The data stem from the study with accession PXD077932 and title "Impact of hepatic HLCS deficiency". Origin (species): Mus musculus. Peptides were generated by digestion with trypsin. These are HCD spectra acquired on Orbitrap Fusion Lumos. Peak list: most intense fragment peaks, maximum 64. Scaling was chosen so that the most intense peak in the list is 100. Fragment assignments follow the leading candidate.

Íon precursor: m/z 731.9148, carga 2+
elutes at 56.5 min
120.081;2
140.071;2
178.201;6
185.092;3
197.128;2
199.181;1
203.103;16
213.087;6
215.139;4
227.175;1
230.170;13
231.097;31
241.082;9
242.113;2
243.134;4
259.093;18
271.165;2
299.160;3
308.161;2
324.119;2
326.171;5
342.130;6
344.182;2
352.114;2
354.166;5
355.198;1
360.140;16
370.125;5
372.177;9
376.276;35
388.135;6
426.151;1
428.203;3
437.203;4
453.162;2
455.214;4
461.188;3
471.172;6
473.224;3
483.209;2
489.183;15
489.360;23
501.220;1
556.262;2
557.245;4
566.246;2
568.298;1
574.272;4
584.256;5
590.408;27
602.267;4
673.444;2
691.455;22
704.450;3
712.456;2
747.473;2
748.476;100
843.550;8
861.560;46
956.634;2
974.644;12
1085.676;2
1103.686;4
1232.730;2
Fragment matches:
376.276  y1
489.360  y2
590.408  y3
691.455  y4
748.476  y5
861.560  y6
974.644  y7
1103.686  y8
1232.730  y9
231.097  b2
360.140  b3
489.183  b4
602.267  b5
673.444  y4-H2O
843.550  y6-H2O
956.634  y7-H2O
1085.676  y8-H2O
213.087  b2-H2O
342.130  b3-H2O
471.172  b4-H2O
584.256  b5-H2O
203.103  a2
461.188  a4
574.272  a5
197.128  internal TL-H2O
199.181  internal LL-CO
215.139  internal TL
227.175  internal LL
241.082  internal EE-H2O
243.134  internal EL
259.093  internal EE
354.166  internal EEL-H2O
370.125  internal EEE-H2O
372.177  internal EEL
388.135  internal EEE
501.220  internal EEEL
230.170  cleaved tag
Best match: TEEELLGTTLK(tmt), confident, 99%
Modifications: a TMT 6/10/11-plex tag on K11
Elemental formula: C61[13C]4H112N13[15N]O23
Precursor error: +1.4 ppm
From protein: Carboxylesterase 1E (Ces1e, Q64176)
Organism: Mus musculus
Order taken from the database: T1-E2